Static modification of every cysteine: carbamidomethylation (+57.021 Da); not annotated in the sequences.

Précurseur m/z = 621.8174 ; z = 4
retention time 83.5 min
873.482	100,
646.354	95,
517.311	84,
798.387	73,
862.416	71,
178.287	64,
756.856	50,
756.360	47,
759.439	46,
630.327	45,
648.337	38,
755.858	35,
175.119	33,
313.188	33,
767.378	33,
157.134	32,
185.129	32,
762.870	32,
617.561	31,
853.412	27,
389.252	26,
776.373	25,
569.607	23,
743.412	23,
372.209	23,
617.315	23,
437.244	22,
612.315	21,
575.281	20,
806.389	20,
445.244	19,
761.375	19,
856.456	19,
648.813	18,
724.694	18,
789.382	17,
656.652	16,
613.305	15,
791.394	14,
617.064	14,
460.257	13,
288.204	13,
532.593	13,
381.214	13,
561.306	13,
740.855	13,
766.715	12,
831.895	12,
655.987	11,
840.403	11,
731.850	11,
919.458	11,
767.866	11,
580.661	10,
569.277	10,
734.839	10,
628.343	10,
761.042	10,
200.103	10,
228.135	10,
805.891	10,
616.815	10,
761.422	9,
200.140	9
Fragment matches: 175.119: y1+, 288.204: y2+, 389.252: y3+, 517.311: y4+, 646.354: y5+, 759.439: y6+, 873.482: y7+, 437.244: y7++, 648.813: y11++, 762.870: y13++, 798.387: y14++, 862.416: y15++, 185.129: b2+, 313.188: b3+, 460.257: b4+, 561.306: b5+, 648.337: b6+, 761.422: b7+, 628.343: y5-H2O+, 856.456: y7-NH3+, 789.382: y14-H2O++, 853.412: y15-H2O++, 630.327: b6-H2O+, 743.412: b7-H2O+, 157.134: a2+, 617.315: precursor-H2O++++, 617.561: precursor-NH3++++, 200.103: int(AQ), 200.140: int(NL-CO), 228.135: int(NL)
Suggested sequence: LAQFTSLQADLENGVNLEQTIR and an aluminium ion in place of three protons (+23.958 Da), position not fixed by the fragments, 90%
Protein: Formate acetyltransferase 1 (pflB, P09373)
Position in protein: 198-219
Protein's organism: Escherichia coli
Measured neutral mass: 2483.240 Da

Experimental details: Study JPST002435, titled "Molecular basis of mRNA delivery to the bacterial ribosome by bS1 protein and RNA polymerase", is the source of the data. This one is from Escherichia coli. Conditions of this sample: fraction: peptide SEC fraction 8. Proteins were cut into peptides with trypsin. The peptide ions were fragmented by HCD; the mass spectrometer was Orbitrap Fusion Lumos.